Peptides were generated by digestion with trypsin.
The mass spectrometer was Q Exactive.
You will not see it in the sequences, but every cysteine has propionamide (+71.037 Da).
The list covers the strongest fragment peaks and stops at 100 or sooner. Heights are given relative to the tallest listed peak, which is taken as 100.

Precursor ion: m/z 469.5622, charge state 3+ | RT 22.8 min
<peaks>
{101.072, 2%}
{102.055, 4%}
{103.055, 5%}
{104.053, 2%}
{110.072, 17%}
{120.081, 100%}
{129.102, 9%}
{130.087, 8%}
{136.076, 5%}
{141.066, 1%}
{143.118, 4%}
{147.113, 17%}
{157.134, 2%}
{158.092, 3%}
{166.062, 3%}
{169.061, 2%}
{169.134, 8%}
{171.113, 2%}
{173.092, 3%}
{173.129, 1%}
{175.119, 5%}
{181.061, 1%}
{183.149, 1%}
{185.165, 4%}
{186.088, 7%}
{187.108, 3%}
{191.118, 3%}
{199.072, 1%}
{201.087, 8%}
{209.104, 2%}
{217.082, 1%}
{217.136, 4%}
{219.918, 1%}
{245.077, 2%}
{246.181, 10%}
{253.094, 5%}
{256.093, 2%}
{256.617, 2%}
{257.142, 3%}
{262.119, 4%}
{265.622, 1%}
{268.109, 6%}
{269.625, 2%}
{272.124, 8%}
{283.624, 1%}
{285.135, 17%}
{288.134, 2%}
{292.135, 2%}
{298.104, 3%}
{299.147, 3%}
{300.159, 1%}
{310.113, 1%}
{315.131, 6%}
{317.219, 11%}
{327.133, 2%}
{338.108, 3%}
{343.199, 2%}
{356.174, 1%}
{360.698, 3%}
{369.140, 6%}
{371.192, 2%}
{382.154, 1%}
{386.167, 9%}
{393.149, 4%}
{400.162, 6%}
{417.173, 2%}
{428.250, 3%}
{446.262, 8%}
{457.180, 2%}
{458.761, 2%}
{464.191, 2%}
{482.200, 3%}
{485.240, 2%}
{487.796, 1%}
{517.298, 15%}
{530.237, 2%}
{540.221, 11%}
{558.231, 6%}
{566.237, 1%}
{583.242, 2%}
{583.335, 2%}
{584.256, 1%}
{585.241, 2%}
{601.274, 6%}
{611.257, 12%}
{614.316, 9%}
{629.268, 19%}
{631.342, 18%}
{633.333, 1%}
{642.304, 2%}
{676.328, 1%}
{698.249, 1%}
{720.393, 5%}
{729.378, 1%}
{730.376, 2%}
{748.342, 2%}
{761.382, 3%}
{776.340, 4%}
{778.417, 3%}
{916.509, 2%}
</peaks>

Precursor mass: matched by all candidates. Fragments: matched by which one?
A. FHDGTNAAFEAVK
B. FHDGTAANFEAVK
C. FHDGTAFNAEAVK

Result: C, FHDGTAFNAEAVK.

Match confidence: confident, 99%
Ion assignments: y1 +K 147.113 | y2 +V 246.181 | y3 +A 317.219 | y4 +E 446.262 | y5 +A 517.298 | y6 +N 631.342 | y7 +F 778.417 | b2 +FH 285.135 | b3 +D 400.162 | b4 +G 457.180 | b5 +T 558.231 | b6 +A 629.268 | b7 +F 776.340 | y1-H2O 129.102 | y1-NH3 130.087 | y4-H2O 428.250 | y6-NH3 614.316 | y7-NH3 761.382 | b3-H2O 382.154 | b5-H2O 540.221 | b6-H2O 611.257 | a2 257.142 | a5 530.237 | a6 601.274 | a7 748.342 | int(AV-CO) 143.118 | int(NA-CO) 158.092 | int(AV) 171.113 | int(TA) 173.092 | int(NA) 186.088 | int(AE) 201.087 | int(HD) 253.094 | int(FN) 262.119 | int(AEA) 272.124 | int(HDG) 310.113 | int(NAE) 315.131 | int(AEAV) 371.192 | int(NAEA) 386.167 | Imm-E 102.055 | Imm-H 110.072 | Imm-F 120.081